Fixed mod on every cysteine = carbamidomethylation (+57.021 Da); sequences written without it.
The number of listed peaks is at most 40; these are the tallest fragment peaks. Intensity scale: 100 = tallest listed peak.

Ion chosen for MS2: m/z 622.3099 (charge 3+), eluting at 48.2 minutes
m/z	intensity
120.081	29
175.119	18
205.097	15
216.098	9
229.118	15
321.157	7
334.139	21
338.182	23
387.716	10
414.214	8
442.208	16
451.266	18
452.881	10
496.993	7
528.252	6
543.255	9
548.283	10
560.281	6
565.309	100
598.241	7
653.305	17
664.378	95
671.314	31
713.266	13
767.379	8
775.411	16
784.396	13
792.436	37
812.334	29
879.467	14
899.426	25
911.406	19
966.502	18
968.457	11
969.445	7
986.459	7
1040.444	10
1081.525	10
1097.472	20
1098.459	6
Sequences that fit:
- TPGWTQLDSSQVNLYR - near certain
Chemical formula: C82H125N23O27
Calculated monoisotopic mass: 1863.9115 Da
Precursor mass error: -2.0 ppm
Cleavages seen: 12 of 15
Source protein: Zinc finger protein with KRAB and SCAN domains 4 (ZKSCAN4, Q969J2)
Position in protein: 231-246
Organism: Homo sapiens
Precursor neutral mass: 1863.908 Da
Annotated peaks: y(1) (175.119) | int. SQ (216.098) | int. LD (229.118) | y(2)-NH3 (321.157) | y(2) (338.182) | a(4) (414.214) | b(4) (442.208) | y(3) (451.266) | b(5) (543.255) | y(4)-NH3 (548.283) | y(4) (565.309) | b(6)-H2O (653.305) | y(5) (664.378) | b(6) (671.314) | b(7)-NH3 (767.379) | y(6)-NH3 (775.411) | b(7) (784.396) | y(6) (792.436) | y(7) (879.467) | b(8) (899.426) | y(8) (966.502) | b(9) (986.459) | y(9) (1081.525)

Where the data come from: Source organism: Homo sapiens. Fragmentation = HCD.